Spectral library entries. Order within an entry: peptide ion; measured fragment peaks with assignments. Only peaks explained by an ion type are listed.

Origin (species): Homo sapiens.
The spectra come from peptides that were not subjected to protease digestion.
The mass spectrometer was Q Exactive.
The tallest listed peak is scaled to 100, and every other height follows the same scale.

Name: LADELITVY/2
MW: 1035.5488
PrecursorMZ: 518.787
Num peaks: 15
136.076 60 immonium Y
157.134 5 a_2+
182.081 100 y_1+
281.150 12 y_2+
300.155 8 b_3+
316.115 9 int. ADE
356.218 5 int. ELI
358.161 21 int. DEL
401.203 7 a_4+
429.197 35 b_4+
514.287 13 a_5+
524.273 5 b_5-H2O+
542.281 33 b_5+
655.367 5 b_6+
738.401 19 b_7-H2O+
Certainty: firm

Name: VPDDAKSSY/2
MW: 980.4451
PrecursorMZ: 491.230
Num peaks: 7
136.076 15 immonium Y
182.082 14 y_1+
269.113 6 y_2+
484.235 5 y_4+
670.306 9 y_6+
785.329 18 y_7+
882.384 100 y_8+
Certainty: firm

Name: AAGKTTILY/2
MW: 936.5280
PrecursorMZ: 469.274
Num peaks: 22
136.076 42 immonium Y
143.082 7 b_2+
182.081 68 y_1+
186.123 8 int. GK
227.176 2 int. IL
257.161 2 int. AGK
295.165 22 y_2+
298.177 8 int. TTI-H2O
316.188 3 int. TTI
328.197 8 b_4+
388.219 2 int. GKTT
411.233 3 b_5-H2O+
444.282 2 int. KTTI
512.281 15 b_6-H2O+
530.293 23 b_6+
615.385 14 a_7+
625.367 45 b_7-H2O+
643.377 100 b_7+
728.469 5 a_8+
756.458 20 b_8+
795.460 13 y_7+
866.498 4 y_8+
Certainty: firm

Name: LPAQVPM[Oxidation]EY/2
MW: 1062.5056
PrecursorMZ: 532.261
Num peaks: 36
136.075 36 immonium Y
141.102 2 int. PA-CO
169.097 3 int. PA
182.081 42 y_1+
183.149 5 a_2+
200.103 3 int. AQ
211.144 7 b_2+
228.134 2 int. QV
245.095 30 int. PM[Oxidation]
264.169 2 b_3-H2O+
277.085 6 int. M[Oxidation]E
282.181 3 b_3+
293.113 48 y_2-H2O+
297.156 37 int. PAQ
374.138 38 int. PM[Oxidation]E
382.245 6 a_4+
396.224 40 int. PAQV
410.239 36 b_4+
458.159 5 y_3+
473.202 8 int. VPM[Oxidation]E
481.313 35 a_5+
491.212 20 y_4-CH4SO+
492.283 10 b_5-NH3+
509.308 100 b_5+
537.199 10 y_4-H2O+
555.212 34 y_4+
606.359 26 b_6+
640.311 3 int. PAQVPM[Oxidation]
689.397 8 b_7-CH4SO+
718.340 2 y_6-CH4SO+
725.403 4 a_7+
753.395 27 b_7+
789.373 5 y_7-CH4SO+
854.443 3 a_8+
882.438 16 b_8+
886.430 23 y_8-CH4SO+
Certainty: firm

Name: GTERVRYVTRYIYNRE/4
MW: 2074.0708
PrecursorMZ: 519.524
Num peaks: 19
136.076 2 immonium Y
581.269 3 y_4+
694.350 1 y_5+
699.390 2 b_6+
857.409 1 y_6+
964.516 1 b_15++
1114.562 2 y_8+
1201.647 4 b_10-NH3+
1213.633 2 y_9+
1218.671 3 b_10+
1364.708 4 b_11-NH3+
1376.696 4 y_10+
1477.796 1 b_12-NH3+
1631.861 1 y_12+
1770.937 6 y_13-NH3+
1787.966 3 y_13+
1899.982 13 y_14-NH3+
1928.016 1 b_15+
2075.075 100 precursor+
Certainty: good